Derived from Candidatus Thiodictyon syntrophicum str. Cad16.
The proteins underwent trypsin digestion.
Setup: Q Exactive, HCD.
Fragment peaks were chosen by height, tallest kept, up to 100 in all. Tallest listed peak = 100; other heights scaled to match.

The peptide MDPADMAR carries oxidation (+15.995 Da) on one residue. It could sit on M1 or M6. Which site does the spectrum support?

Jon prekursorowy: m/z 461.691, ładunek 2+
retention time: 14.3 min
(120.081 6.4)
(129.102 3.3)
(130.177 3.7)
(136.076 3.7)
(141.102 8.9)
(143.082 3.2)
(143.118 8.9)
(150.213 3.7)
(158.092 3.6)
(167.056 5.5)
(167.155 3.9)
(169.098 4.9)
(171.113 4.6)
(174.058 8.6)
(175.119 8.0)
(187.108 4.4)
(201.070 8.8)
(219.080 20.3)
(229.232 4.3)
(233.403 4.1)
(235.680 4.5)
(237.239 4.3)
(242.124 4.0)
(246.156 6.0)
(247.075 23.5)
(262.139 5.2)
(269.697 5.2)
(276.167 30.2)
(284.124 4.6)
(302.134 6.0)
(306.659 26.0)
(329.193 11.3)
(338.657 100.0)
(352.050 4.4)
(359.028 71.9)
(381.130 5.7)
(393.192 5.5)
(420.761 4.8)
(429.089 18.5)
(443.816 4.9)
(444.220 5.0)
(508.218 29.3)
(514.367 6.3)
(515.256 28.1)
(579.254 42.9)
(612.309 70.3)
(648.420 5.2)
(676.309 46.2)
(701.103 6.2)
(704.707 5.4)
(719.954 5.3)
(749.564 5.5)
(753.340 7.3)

ion(s): y6^2+ at 338.657, y5 at 579.254 and y6 at 676.309 | fits: M6 | does not fit: M1. It is on M6, making the peptide MDPADM[Oxidation]AR.

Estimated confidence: 0.99
Fragment assignments: 158.092 y1-17, 175.119 y1, 219.080 a2, 246.156 y2, 247.075 b2, 284.124 int. DPA, 306.659 y6-64^2+, 329.193 y3-64, 338.657 y6^2+, 393.192 y3, 444.220 y4-64, 508.218 y4, 515.256 y5-64, 579.254 y5, 612.309 y6-64, 676.309 y6